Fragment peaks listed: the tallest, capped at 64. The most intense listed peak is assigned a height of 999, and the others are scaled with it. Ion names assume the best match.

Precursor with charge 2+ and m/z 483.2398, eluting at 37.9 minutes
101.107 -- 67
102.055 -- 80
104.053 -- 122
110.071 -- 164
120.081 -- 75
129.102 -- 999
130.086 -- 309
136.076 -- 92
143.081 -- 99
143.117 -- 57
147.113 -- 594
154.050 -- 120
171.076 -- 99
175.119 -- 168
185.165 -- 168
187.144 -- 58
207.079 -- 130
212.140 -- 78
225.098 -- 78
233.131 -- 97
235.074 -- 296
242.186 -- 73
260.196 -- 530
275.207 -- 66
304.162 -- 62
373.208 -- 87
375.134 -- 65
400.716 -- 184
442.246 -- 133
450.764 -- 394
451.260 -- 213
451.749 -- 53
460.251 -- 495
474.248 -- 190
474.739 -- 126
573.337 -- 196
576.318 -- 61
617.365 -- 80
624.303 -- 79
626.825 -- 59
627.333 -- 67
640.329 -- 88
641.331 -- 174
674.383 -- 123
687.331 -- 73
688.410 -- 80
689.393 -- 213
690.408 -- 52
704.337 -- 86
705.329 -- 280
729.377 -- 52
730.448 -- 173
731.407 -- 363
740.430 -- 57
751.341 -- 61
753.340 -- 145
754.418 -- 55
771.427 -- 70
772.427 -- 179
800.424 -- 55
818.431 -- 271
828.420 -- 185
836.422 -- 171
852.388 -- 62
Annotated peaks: 102.055 is immonium E, 104.053 is immonium M, 171.076 is b(2)-CH4SO, 175.119 is y(1), 207.079 is a(2), 235.074 is b(2), 304.162 is y(2), 375.134 is b(4)-H2O, 400.716 is y(8)-H2O++, 442.246 is y(4)-H2O, 460.251 is y(4), 573.337 is y(5), 674.383 is y(6), 731.407 is y(7), 800.424 is y(8)-H2O, 818.431 is y(8)
Proposed peptide: M[+15.9949]SGTIGVER [0.99]
PTMs: oxidation on M1; Elemental formula: C38H68N12O15S; Error: +0.3 ppm; Intensity explained: 28%; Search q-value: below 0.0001; Observed mass: 964.465 Da; Stretches of unproven order: G6-V7

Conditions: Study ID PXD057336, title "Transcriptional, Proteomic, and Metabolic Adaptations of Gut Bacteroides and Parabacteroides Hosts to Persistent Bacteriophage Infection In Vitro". The digest was prepared with trypsin. MS/MS on Orbitrap Exploris 480, fragmentation by HCD.